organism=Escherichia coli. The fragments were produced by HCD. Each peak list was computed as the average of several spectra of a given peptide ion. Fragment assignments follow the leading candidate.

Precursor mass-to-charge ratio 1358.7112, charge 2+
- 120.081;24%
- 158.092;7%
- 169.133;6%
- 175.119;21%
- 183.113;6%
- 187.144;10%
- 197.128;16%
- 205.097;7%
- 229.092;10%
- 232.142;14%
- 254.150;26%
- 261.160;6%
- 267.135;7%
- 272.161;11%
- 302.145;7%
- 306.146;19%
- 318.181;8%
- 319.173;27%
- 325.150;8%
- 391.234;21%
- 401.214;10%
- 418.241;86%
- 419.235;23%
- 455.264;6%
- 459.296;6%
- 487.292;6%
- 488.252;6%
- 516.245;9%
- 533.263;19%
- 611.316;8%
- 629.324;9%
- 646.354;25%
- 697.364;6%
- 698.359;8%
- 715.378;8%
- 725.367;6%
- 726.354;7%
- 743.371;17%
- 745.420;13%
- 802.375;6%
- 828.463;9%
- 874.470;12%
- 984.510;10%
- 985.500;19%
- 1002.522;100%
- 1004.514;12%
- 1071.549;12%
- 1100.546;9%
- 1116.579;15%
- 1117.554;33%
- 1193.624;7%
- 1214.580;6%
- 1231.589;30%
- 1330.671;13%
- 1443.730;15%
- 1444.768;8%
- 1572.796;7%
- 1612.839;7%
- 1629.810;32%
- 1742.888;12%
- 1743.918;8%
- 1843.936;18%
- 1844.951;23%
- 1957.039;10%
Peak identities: y1 175.119; y2 232.142; y3 319.173; y4 418.241; y5 533.263; y7 745.420; y8 874.470; y9 1002.522; y10 1117.554; y11 1231.589; y12 1330.671; y13 1443.730; y14 1572.796; y15 1629.810; y16 1742.888; y17 1843.936; y18 1957.039; b3 272.161; b4 419.235; b6 646.354; y1-NH3 158.092; y3-NH3 302.145; y5-NH3 516.245; y9-H2O 984.510; y9-NH3 985.500; y10-NH3 1100.546; y11-NH3 1214.580; b2-H2O 197.128; b3-H2O 254.150; b4-H2O 401.214; b6-NH3 629.324; b7-NH3 743.371; a2 187.144; a4 391.234; int. GF 205.097; int. NN 229.092; int. FL 261.160; int. TGF 306.146; int. GFL 318.181; int. LNNI 455.264; immonium F 120.081; y16 13C 1743.918; y17 13C 1844.951
Proposed peptide: LTGFLNNITLGELVNN(deam)QEVLDVSGR
How sure: 0.95
Alternatives: -
Modified residues: deamidation on N16 | Matched intensity: 83% | Bond coverage: 20 of 24 | Organism: Escherichia coli | Residues the ladder does not order: L1-G3, L5-N6, V19-L20